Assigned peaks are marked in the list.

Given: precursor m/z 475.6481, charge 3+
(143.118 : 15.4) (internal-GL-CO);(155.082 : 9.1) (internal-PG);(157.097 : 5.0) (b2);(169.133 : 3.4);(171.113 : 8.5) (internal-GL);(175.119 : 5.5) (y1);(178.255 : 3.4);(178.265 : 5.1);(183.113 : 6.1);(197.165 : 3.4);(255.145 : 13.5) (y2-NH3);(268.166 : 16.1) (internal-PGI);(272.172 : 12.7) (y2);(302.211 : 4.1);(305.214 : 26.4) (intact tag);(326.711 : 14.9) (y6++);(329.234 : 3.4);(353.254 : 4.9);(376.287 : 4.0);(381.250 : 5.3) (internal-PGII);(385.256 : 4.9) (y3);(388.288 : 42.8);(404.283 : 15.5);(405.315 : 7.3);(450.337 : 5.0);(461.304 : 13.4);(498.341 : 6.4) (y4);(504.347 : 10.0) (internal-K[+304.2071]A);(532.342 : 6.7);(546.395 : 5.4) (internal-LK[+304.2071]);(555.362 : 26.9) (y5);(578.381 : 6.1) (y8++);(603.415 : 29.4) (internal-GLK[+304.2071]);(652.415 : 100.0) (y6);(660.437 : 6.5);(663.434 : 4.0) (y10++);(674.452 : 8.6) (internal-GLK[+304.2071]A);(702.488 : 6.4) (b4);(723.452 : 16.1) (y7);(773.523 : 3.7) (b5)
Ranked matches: {"VGLK[+304.2071]APGIIPR": "firm"}
PTMs: a TMTpro tag on K4; Molecular formula: C60[13C]7H118N16[15N]2O15; Bonds covered: 10 of 10; Source protein: ATP synthase F(1) complex subunit alpha, mitochondrial (Atp5f1a, Q03265); Protein's organism: Mus musculus; Precursor neutral mass: 1423.922 Da; Residues the ladder does not order: none

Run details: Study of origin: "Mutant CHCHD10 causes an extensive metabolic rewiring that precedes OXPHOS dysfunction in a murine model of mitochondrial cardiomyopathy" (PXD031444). The biological source of the sample is Mus musculus. Sample conditions: material: heart. Enzyme used for proteolysis: trypsin. Note that the data were acquired on Orbitrap Fusion Lumos with HCD fragmentation.